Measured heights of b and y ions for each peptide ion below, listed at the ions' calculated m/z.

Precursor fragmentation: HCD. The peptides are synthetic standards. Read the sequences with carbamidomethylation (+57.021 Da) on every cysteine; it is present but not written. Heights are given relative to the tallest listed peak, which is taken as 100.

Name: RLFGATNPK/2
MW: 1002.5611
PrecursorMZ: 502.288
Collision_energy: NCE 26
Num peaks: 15
147.113 7 y1
244.166 100 y2
270.192 2 b2
358.208 7 y3
380.709 1 b7^2
417.261 2 b3
429.235 2 b8^2
459.256 2 y4
474.282 2 b4
545.319 9 b5
587.315 2 y6
646.367 15 b6
734.383 2 y7
760.410 84 b7
847.467 4 y8

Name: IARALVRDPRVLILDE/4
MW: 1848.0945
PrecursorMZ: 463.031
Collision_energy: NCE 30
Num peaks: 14
148.060 22 y1
263.087 12 y2
383.572 2 b10^3
390.764 2 b7^2
416.595 3 b11^3
448.277 75 b8^2
454.289 24 b12^3
491.984 52 b13^3
529.679 39 b14^3
568.021 100 b15^3
579.344 14 y15^3
680.930 3 b12^2
737.472 4 b13^2
954.562 1 y8

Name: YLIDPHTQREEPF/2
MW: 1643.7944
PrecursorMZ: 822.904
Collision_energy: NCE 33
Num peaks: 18
166.086 5 y1
263.139 53 y2
277.155 59 b2
505.266 13 b4
522.249 24 y8^2
570.775 82 y9^2
628.289 6 y10^2
677.325 6 y5
684.831 5 y11^2
691.839 11 b11^2
741.373 7 y12^2
805.384 16 y6
906.432 38 y7
1043.490 17 y8
1140.543 100 y9
1255.570 18 y10
1368.654 9 y11
1382.670 8 b11

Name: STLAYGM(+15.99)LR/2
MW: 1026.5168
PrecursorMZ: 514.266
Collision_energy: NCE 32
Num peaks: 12
175.119 6 y1
189.087 31 b2
288.203 4 y2
302.171 23 b3
328.165 7 y5^2
373.208 11 b4
420.226 3 y7^2
435.238 3 y3
492.260 51 y4
655.323 100 y5
726.360 94 y6
839.444 30 y7

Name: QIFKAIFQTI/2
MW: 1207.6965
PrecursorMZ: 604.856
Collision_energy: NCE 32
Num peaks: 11
132.102 67 y1
233.150 100 y2
242.150 28 b2
508.277 16 y4
517.313 11 b4
539.308 11 b9^2
588.350 12 b5
701.434 15 b6
848.503 21 b7
967.561 36 y8
976.561 12 b8

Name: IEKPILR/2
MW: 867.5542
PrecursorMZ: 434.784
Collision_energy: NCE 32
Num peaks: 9
175.119 27 y1
243.134 7 b2
249.674 3 y4^2
288.203 3 y2
313.721 9 y5^2
401.287 4 y3
498.340 100 y4
626.435 38 y5
755.477 25 y6

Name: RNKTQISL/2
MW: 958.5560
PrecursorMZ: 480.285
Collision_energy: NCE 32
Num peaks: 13
132.102 29 y1
219.134 77 y2
250.651 3 b4^2
271.151 17 b2
314.680 23 b5^2
332.218 9 y3
371.222 46 b6^2
399.246 20 b3
414.738 34 b7^2
500.294 17 b4
628.353 100 b5
741.437 40 b6
828.469 11 b7

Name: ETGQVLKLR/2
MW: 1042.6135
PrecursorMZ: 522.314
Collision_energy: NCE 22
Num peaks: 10
175.119 29 y1
231.098 14 b2
288.203 14 y2
407.269 86 y7^2
416.298 29 y3
457.793 100 y8^2
515.246 14 b5
529.382 57 y4
628.450 43 y5
813.531 43 y7

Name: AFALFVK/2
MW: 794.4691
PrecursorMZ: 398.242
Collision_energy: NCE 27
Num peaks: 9
147.113 10 y1
219.113 29 b2
246.181 17 y2
290.150 5 b3
362.723 5 y6^2
393.250 18 y3
506.334 19 y4
577.371 100 y5
724.439 16 y6

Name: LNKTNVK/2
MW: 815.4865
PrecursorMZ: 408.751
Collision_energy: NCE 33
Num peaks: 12
147.113 61 y1
228.134 13 b2
246.181 23 y2
295.187 6 y5^2
352.208 46 y6^2
356.229 3 b3
360.224 35 y3
457.277 2 b4
461.272 100 y4
589.367 82 y5
670.388 7 b6
703.410 77 y6

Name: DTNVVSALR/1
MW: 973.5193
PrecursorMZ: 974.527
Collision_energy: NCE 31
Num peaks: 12
175.119 45 y1
217.082 5 b2
288.203 6 y2
331.125 22 b3
359.240 5 y3
430.193 44 b4
529.262 12 b5
545.341 5 y5
644.409 6 y6
687.331 5 b7
758.452 8 y7
859.500 100 y8